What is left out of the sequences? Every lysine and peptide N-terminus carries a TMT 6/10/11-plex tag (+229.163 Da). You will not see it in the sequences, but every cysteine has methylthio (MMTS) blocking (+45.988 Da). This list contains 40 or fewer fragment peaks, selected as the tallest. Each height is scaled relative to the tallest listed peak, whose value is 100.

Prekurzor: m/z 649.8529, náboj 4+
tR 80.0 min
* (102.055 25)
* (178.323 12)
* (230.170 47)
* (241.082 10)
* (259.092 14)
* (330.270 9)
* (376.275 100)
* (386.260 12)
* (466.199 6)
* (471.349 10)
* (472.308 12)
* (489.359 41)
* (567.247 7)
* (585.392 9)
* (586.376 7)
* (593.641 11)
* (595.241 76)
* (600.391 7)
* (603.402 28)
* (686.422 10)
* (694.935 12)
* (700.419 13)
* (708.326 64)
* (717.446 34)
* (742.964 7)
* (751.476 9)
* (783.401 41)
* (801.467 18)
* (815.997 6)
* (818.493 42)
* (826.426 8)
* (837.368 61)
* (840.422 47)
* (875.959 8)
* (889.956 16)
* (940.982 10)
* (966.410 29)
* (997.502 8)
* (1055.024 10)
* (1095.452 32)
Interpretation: CSELEEELKNVTNNLK
Certainty: 99%
Not ruled out: -
PTMs: only the fixed ones | Monoisotopic mass: 2595.3857 Da | Precursor error: -1.2 ppm | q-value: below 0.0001 | Protein's organism: Mus musculus
Peak annotations: y(1) 376.275 | y(2) 489.359 | y(3) 603.402 | y(4) 717.446 | y(5) 818.493 | y(8)^2+ 694.935 | y(9)^2+ 751.476 | y(10)^2+ 815.997 | b(2) 466.199 | b(3) 595.241 | b(4) 708.326 | b(5) 837.368 | b(6) 966.410 | b(7) 1095.452 | b(9)^2+ 783.401 | b(10)^2+ 840.422 | b(11)^2+ 889.956 | b(13)^2+ 997.502 | y(2)-18 471.349 | y(3)-18 585.392 | y(3)-17 586.376 | y(4)-17 700.419 | y(5)-17 801.467 | y(8)-17^2+ 686.422 | y(9)-17^2+ 742.964 | a(3) 567.247 | EE-18 internal 241.082 | EE internal 259.092 | KN internal 472.308 | ELK internal 600.391 | E immonium 102.055 | cleaved tag 230.170

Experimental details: The sample material stems from Mus musculus. Sample conditions: strain: C57BL/6J; material: quadriceps muscle; extract: TiO2 phosphopeptide enrichment (acetyl-lysine flow-through); sex: female; mixed groups: young, aged, aged + Corylin, pooled reference. Protease for the digest: trypsin. Source instrument: Orbitrap Fusion Lumos.